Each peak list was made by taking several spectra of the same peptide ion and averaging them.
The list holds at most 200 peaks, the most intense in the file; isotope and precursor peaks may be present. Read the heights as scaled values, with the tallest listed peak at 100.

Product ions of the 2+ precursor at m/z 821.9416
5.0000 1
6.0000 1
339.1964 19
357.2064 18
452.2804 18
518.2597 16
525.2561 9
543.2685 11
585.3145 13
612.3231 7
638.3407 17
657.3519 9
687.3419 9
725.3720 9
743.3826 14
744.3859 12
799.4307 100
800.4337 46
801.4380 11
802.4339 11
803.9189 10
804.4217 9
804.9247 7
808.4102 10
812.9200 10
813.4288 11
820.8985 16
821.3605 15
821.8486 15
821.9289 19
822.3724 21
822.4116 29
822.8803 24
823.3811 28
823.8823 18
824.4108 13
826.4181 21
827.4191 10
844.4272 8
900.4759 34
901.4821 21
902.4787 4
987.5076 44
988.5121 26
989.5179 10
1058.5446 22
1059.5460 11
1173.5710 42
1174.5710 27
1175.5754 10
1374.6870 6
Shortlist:
* GVISIDASTPAIQTGGR, probability 0.99
Monoisotopic mass: 1641.8686 Da; Residues the ladder does not order: G1-I3, P10-I12, Q13-R17
Annotated peaks: b4-H2O (339.1964); b4 (357.2064); b5-H2O (452.2804); y5 (518.2597); b6 (585.3145); b7-H2O (638.3407); y14(2+) (687.3419); b8-H2O (725.3720); b8 (743.3826); b8 isotope (744.3859); y8 (799.4307); y8 isotope (800.4337); y8 2nd isotope (801.4380); y8 3rd isotope (802.4339); precursor-H2O(2+) (812.9200); precursor-H2O(2+) isotope (813.4288); precursor(2+) (821.9289); b9-H2O (826.4181); b9-H2O isotope (827.4191); b9 (844.4272); y9 (900.4759); y9 isotope (901.4821); y9 2nd isotope (902.4787); y10 (987.5076); y10 isotope (988.5121); y10 2nd isotope (989.5179); y11 (1058.5446); y11 isotope (1059.5460); y12 (1173.5710); y12 isotope (1174.5710); y12 2nd isotope (1175.5754)

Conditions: The sample was obtained from Zea mays. For these spectra the fragmentation method was CID.